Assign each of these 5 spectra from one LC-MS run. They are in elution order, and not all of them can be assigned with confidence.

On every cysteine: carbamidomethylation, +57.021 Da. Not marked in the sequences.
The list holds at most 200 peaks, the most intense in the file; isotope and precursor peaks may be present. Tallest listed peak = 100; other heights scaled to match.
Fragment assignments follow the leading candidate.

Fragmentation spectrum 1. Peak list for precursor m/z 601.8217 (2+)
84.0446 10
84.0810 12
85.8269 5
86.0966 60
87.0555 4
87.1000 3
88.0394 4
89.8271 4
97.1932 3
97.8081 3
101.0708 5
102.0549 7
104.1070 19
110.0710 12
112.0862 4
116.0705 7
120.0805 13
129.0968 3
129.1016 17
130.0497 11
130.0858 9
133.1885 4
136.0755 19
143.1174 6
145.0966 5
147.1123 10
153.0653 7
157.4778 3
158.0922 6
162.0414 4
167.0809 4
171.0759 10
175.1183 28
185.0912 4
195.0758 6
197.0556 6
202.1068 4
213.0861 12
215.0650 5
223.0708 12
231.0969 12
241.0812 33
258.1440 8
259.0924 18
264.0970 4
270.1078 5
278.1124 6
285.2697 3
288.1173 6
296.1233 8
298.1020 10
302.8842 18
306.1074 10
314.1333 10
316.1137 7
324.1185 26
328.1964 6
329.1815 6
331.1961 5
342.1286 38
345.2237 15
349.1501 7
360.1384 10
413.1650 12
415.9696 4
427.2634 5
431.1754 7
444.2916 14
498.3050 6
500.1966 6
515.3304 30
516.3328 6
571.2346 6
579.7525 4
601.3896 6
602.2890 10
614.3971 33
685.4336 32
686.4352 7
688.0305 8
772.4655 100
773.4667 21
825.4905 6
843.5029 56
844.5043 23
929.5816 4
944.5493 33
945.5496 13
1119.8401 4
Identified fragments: 772.4655 [y8+] | 86.0966 [Imm-L/I] | 843.5029 [y9+] | 342.1286 [b3-H2O+] | 241.0812 [b2-H2O+] | 944.5493 [y10+] | 614.3971 [y6+] | 685.4336 [y7+] | 515.3304 [y5+] | 175.1183 [y1+] | 844.5043 [y9+ iso1] | 773.4667 [y8+ iso1] | 259.0924 [b2+] | 345.2237 [y3+] | 444.2916 [y4+] | 945.5496 [y10+ iso1] | 413.1650 [b4-H2O+] | 231.0969 [a2+] | 130.0497 [a1+] | 360.1384 [b3+] | 258.1440 [int. SAV] | 686.4352 [y7+ iso1] | 431.1754 [b4+] | 825.4905 [y9-H2O+] | 500.1966 [b5-H2O+] | 329.1815 [int. ASAV] | 516.3328 [y5+ iso1] | 571.2346 [b6-H2O+] | 498.3050 [y5-NH3+] | 158.0922 [y1-NH3+] | 328.1964 [y3-NH3+] | 427.2634 [y4-NH3+] | 88.0394 [Imm-D] | 112.0862 [Imm-R-NH3] | 87.1000 [Imm-L/I iso1]
Peptide call: (+42.01)-DTTASAVAVGLR 85%
PTMs: acetylation on the N-terminus
Explained intensity: 62%
Taxon: Mus musculus

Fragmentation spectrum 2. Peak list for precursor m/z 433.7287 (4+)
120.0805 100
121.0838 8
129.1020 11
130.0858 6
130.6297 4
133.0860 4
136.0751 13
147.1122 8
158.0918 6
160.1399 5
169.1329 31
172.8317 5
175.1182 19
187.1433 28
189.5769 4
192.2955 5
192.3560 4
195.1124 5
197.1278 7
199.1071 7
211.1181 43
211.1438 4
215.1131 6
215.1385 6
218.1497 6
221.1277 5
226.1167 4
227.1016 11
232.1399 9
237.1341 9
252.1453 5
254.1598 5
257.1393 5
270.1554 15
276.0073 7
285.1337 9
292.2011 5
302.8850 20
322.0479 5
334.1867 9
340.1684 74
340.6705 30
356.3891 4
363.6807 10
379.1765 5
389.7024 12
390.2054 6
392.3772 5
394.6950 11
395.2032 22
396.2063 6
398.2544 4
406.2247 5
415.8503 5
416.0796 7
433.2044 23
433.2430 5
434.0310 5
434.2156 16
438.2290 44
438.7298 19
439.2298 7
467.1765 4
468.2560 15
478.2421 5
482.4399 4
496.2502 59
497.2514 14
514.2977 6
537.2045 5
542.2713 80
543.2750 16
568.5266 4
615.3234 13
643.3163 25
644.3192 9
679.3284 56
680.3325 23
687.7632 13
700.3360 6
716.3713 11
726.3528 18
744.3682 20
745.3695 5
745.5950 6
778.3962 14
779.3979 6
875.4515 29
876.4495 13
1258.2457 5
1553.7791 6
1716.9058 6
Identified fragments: 120.0805 [Imm-F] | 542.2713 [y4+] | 340.1684 [y5++] | 496.2502 [b4+] | 679.3284 [y5+] | 438.2290 [y7++] | 169.1329 [int. PV-CO] | 340.6705 [y5++ iso1] | 875.4515 [y7+] | 187.1433 [int. TL-CO] | 643.3163 [b5+] | 680.3325 [y5+ iso1] | 395.2032 [y3+] | 744.3682 [b6+] | 175.1182 [y1+] | 438.7298 [y7++ iso1] | 726.3528 [b6-H2O+] | 543.2750 [y4+ iso1] | 270.1554 [b2+] | 468.2560 [a4+] | 778.3962 [y6+] | 497.2514 [b4+ iso1] | 876.4495 [y7+ iso1] | 615.3234 [a5+] | 136.0751 [Imm-Y] | 389.7024 [y6++] | 227.1016 [int. PE] | 716.3713 [a6+] | 363.6807 [b6-H2O++] | 334.1867 [int. PVH] | 237.1341 [int. VH] | 644.3192 [int. PVHFY] | 285.1337 [int. HF] | 232.1399 [y2+] | 121.0838 [Imm-F iso1] | 439.2298 [y7++ iso2] | 197.1278 [int. PV] | 199.1071 [int. PE-CO] | 158.0918 [y1-NH3+] | 396.2063 [y3+ iso1] | 215.1131 [y2-NH3+] | 215.1385 [int. TL] | 779.3979 [y6+ iso1] | 390.2054 [y6++ iso1] | 257.1393 [int. HF-CO] | 254.1598 [int. RP] | 478.2421 [b4-H2O+] | 252.1453 [b2-H2O+] | 745.3695 [b6+ iso1] | 211.1438 [int. LP]
Peptide call: (+42.01)-ARPEFTLPVHFYGR 85%
PTMs: acetylation on the N-terminus
Explained intensity: 76%

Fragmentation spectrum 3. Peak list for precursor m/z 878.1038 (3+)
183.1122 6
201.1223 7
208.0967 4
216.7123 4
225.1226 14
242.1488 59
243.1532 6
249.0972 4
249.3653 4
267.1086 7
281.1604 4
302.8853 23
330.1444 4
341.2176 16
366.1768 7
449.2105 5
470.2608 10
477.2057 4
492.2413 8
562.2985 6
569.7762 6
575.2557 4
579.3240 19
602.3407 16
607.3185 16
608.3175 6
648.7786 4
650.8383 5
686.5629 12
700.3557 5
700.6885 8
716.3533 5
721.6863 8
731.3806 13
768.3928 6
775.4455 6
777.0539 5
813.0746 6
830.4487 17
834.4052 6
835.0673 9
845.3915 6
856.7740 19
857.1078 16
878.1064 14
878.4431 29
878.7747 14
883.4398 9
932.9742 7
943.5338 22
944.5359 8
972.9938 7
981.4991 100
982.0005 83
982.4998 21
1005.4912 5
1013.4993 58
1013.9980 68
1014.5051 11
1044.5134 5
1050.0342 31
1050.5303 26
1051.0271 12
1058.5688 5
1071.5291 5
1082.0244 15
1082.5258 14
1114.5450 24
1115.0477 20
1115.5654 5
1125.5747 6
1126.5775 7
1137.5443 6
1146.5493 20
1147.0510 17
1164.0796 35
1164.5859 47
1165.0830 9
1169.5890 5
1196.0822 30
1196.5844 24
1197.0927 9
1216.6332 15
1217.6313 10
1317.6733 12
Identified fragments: 981.4991 [y17-CH4SO++] | 982.0005 [y17-CH4SO++ iso1] | 1013.9980 [y17++ iso1] | 242.1488 [b2+] | 1013.4993 [y17++] | 1164.5859 [y20-CH4SO++ iso1] | 1164.0796 [y20-CH4SO++] | 1050.0342 [y18-CH4SO++] | 1196.0822 [y20++] | 878.4431 [parent+++ iso1] | 1050.5303 [y18-CH4SO++ iso1] | 1114.5450 [y19-CH4SO++] | 1196.5844 [y20++ iso1] | 943.5338 [y7+] | 982.4998 [y17-CH4SO++ iso2] | 1146.5493 [y19++] | 1115.0477 [y19-CH4SO++ iso1] | 856.7740 [parent-CH4SO+++] | 579.3240 [a5+] | 1147.0510 [y19++ iso1] | 830.4487 [y6+] | 602.3407 [y4+] | 857.1078 [parent-CH4SO+++ iso1] | 341.2176 [b3+] | 607.3185 [b5+] | 1082.0244 [y18++] | 1216.6332 [y10+] | 878.1064 [parent+++] | 1082.5258 [y18++ iso1] | 878.7747 [parent+++ iso2] | 225.1226 [b2-NH3+] | 731.3806 [y5+] | 1317.6733 [y11+] | 1051.0271 [y18-CH4SO++ iso2] | 1014.5051 [y17++ iso2] | 1217.6313 [y10+ iso1] | 470.2608 [b4+] | 1165.0830 [y20-CH4SO++ iso2] | 1197.0927 [y20++ iso2] | 944.5359 [y7+ iso1] | 366.1768 [int. VEH] | 267.1086 [int. EH] | 201.1223 [int. VT] | 243.1532 [b2+ iso1] | 183.1122 [int. VT-H2O] | 1137.5443 [y19-H2O++] | 608.3175 [b5+ iso1] | 845.3915 [b15++] | 1058.5688 [y8+] | 249.0972 [int. EH-H2O]
Peptide call: LQVEHPVTEM(+15.99)ITGTDLVEWQLR and a sodium ion in place of a proton (+21.982 Da), position not fixed by the fragments 90%
Taxon: Mus musculus

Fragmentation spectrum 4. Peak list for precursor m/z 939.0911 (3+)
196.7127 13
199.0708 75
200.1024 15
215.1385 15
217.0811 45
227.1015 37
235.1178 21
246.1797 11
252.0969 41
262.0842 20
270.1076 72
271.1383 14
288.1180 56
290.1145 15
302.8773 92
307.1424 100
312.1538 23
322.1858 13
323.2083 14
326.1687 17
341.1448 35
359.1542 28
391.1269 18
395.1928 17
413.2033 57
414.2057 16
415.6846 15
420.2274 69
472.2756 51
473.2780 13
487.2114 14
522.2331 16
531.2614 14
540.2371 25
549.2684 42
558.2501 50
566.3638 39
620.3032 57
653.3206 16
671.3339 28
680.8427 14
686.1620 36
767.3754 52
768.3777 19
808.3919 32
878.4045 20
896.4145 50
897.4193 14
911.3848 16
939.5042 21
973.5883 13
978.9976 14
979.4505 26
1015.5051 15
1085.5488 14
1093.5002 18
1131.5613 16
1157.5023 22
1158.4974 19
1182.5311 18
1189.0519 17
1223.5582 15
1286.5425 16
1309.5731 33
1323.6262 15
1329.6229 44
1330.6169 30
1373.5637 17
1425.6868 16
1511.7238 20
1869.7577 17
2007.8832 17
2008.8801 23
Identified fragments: 307.1424 [y2+] | 199.0708 [b2-H2O+] | 270.1076 [b3-H2O+] | 420.2274 [y3+] | 620.3032 [y5+] | 288.1180 [b3+] | 767.3754 [y6+] | 896.4145 [y7+] | 558.2501 [b6+] | 217.0811 [b2+] | 1329.6229 [b13+] | 549.2684 [y4+] | 341.1448 [b4-H2O+] | 1309.5731 [y11-CH4SO+] | 808.3919 [b8+] | 1330.6169 [b13+ iso1] | 359.1542 [b4+] | 671.3339 [b7+] | 979.4505 [y8-CH4SO+] | 540.2371 [b6-H2O+] | 2008.8801 [y17+ iso1] | 1157.5023 [y9+] | 235.1178 [int. HP] | 262.0842 [int. NM(+15.99)] | 878.4045 [y7-H2O+] | 1511.7238 [b15-H2O+] | 768.3777 [y6+ iso1] | 1158.4974 [y9+ iso1] | 1093.5002 [y9-CH4SO+] | 1182.5311 [b12+] | 391.1269 [int. ENM(+15.99)] | 2007.8832 [y17+] | 1373.5637 [y11+] | 653.3206 [b7-H2O+] | 1286.5425 [y10+] | 1425.6868 [b14-NH3+] | 522.2331 [y8++] | 200.1024 [int. AQ] | 290.1145 [y2-NH3+] | 271.1383 [int. AAQ] | 487.2114 [b5+] | 531.2614 [y4-H2O+] | 897.4193 [y7+ iso1] | 322.1858 [int. AIH]
Peptide call: (+42.01)-SSAAQAIHPGYGFLSENM(+15.99)EFAELCK 85%
PTMs: acetylation on the N-terminus and oxidation on M18
Explained intensity: 66%
Taxon: Mus musculus

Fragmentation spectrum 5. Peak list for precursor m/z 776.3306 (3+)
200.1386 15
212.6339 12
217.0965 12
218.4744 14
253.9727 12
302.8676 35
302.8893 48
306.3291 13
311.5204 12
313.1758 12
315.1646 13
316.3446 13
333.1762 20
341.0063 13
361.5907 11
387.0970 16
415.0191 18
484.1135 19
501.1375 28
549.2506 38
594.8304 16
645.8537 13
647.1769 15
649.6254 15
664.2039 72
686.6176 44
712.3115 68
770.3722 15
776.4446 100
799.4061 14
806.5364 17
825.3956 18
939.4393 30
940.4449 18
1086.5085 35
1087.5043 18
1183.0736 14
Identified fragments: 664.2039 [b5+] | 712.3115 [y6+] | 549.2506 [y5+] | 1086.5085 [y9+] | 939.4393 [y8+] | 501.1375 [b4+] | 333.1762 [y3+] | 484.1135 [b4-NH3+] | 940.4449 [y8+ iso1] | 825.3956 [y7+] | 1087.5043 [y9+ iso1] | 387.0970 [b3+] | 647.1769 [b5-NH3+] | 315.1646 [y3-H2O+]
Peptide call: CN(-17.03)ENYTTDFIFNLYSEEGK 60%; or CNEN(-17.03)YTTDFIFNLYSEEGK 15%

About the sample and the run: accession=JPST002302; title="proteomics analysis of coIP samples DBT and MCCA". Sampled organism(s): Mus musculus. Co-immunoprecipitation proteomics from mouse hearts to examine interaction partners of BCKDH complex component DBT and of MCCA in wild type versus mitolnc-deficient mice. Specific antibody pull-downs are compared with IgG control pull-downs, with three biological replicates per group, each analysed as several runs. Conditions of this sample: treatment: anti-MCCA antibody pull-down. The protease here was trypsin. Fragmentation: HCD; instrument: Q Exactive.